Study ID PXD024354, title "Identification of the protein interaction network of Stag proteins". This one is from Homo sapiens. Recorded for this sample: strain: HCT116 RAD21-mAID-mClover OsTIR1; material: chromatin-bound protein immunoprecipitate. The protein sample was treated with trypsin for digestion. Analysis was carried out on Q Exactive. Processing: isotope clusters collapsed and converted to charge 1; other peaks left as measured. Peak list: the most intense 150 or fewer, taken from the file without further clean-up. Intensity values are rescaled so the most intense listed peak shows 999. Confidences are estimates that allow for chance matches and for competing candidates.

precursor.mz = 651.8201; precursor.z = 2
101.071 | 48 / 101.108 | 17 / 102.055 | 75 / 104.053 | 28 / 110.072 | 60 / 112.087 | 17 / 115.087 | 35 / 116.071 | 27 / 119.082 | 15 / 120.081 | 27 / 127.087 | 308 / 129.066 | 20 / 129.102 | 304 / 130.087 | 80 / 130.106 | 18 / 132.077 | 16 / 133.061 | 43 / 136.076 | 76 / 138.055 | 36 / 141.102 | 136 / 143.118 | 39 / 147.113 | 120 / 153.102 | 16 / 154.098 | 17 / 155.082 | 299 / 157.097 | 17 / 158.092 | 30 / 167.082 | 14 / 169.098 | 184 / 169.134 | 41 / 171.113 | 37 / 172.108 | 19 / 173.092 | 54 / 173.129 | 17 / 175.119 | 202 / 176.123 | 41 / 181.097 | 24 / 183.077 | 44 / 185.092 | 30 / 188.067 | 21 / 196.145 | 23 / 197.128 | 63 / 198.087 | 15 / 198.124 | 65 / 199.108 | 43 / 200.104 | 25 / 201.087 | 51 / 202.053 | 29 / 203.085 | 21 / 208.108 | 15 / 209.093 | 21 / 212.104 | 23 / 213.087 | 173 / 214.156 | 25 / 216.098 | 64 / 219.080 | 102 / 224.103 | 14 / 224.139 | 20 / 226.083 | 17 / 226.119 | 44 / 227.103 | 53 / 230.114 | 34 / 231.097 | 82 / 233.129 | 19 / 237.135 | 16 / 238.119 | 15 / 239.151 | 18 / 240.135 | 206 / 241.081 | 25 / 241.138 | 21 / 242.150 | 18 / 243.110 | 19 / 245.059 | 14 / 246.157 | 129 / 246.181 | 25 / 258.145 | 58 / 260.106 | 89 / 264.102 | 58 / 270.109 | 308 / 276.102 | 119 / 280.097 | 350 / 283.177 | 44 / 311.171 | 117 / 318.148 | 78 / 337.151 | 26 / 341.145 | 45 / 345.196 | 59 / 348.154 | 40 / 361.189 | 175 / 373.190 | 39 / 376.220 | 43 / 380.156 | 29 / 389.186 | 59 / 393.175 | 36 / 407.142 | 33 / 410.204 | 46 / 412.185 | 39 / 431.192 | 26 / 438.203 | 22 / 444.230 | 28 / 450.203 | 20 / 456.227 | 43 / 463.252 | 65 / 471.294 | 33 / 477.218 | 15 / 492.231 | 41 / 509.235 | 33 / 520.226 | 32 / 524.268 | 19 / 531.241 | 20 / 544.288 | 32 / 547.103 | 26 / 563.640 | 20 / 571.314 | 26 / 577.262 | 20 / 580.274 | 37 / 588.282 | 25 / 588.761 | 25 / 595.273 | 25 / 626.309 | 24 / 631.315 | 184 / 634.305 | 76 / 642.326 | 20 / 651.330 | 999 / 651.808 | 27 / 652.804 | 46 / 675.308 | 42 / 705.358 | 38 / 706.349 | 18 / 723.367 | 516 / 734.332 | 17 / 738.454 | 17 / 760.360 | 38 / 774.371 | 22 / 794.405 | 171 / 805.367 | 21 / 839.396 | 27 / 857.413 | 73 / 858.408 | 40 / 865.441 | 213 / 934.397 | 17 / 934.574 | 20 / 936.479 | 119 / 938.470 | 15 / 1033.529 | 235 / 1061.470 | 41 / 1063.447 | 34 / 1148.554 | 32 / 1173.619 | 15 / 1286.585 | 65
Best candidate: GPDPAAAPYSTQK
Assignment confidence: 99%
PTMs: none | Calculated monoisotopic mass: 1301.6252 Da | Error: +0.4 ppm | Matched intensity: 37% | Precursor neutral mass: 1301.626 Da
Assignments:
m/z 147.113: y1+
m/z 376.220: y3+
m/z 463.252: y4+
m/z 626.309: y5+
m/z 723.367: y6+
m/z 794.405: y7+
m/z 865.441: y8+
m/z 936.479: y9+
m/z 1033.529: y10+
m/z 1148.554: y11+
m/z 155.082: b2+
m/z 270.109: b3+
m/z 438.203: b5+
m/z 509.235: b6+
m/z 580.274: b7+
m/z 129.102: y1-H2O+
m/z 130.087: y1-NH3+
m/z 258.145: y2-NH3+
m/z 705.358: y6-H2O+
m/z 127.087: a2+
m/z 410.204: a5+
m/z 240.135: internal PAA
m/z 311.171: internal PAAA
m/z 348.154: internal PYS
m/z 577.262: internal PYSTQ
m/z 101.071: imm. Q
m/z 101.108: imm. K
m/z 136.076: imm. Y
m/z 130.106: y1-H2O+ iso1
m/z 241.138: internal PAA iso1